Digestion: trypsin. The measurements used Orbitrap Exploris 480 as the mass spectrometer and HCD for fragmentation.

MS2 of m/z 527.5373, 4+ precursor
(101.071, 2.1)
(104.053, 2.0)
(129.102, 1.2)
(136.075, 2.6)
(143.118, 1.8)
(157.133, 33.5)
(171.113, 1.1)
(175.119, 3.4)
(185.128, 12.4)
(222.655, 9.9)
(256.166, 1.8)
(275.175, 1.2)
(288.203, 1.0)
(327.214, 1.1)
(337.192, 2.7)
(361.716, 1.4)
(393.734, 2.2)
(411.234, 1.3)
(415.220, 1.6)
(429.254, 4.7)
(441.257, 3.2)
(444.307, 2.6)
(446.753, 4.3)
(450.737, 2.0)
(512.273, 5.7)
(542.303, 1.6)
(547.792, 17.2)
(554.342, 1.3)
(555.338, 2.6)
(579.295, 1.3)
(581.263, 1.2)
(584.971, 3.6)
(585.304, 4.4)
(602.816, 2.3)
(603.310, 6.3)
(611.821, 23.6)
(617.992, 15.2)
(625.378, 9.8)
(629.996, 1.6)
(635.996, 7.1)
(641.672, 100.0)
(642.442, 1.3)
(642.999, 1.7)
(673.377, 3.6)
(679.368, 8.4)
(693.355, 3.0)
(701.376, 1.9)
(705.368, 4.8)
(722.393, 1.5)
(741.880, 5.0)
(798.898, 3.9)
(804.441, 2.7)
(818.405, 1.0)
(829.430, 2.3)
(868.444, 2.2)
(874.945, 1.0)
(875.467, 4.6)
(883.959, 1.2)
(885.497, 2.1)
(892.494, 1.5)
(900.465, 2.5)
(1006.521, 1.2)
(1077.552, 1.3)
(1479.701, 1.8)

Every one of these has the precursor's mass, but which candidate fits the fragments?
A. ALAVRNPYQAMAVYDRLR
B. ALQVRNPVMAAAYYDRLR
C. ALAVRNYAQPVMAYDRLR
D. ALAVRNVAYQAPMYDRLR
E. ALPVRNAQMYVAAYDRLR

Answer A: ALAVRNPYQAMAVYDRLR. How many b and y ions match? 23 for A, 8 for B, 15 for C, 14 for D and 10 for E.

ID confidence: confident
Peak annotations: 175.119 (y1); 288.203 (y2); 444.307 (y3); 222.655 (y3 2+); 722.393 (y5); 411.234 (y6 2+); 892.494 (y7); 446.753 (y7 2+); 512.273 (y8 2+); 547.792 (y9 2+); 611.821 (y10 2+); 693.355 (y11 2+); 741.880 (y12 2+); 798.898 (y13 2+); 584.971 (y14 3+); 617.992 (y15 3+); 641.672 (y16 3+); 679.368 (y17 3+); 185.128 (b2); 256.166 (b3); 625.378 (b6); 361.716 (b7 2+); 885.497 (b8); 542.303 (y4-NH3); 705.368 (y5-NH3); 804.441 (y6-NH3); 875.467 (y7-NH3); 1006.521 (y8-NH3); 1077.552 (y9-NH3); 602.816 (y10-H2O 2+); 603.310 (y10-NH3 2+); 868.444 (y14-NH3 2+); 157.133 (a2); 143.118 (int. AV-CO); 171.113 (int. AV); 327.214 (int. AVR); 441.257 (int. AVRN); 101.071 (Imm-Q); 104.053 (Imm-M); 136.075 (Imm-Y); 585.304 (y14 3+ iso1)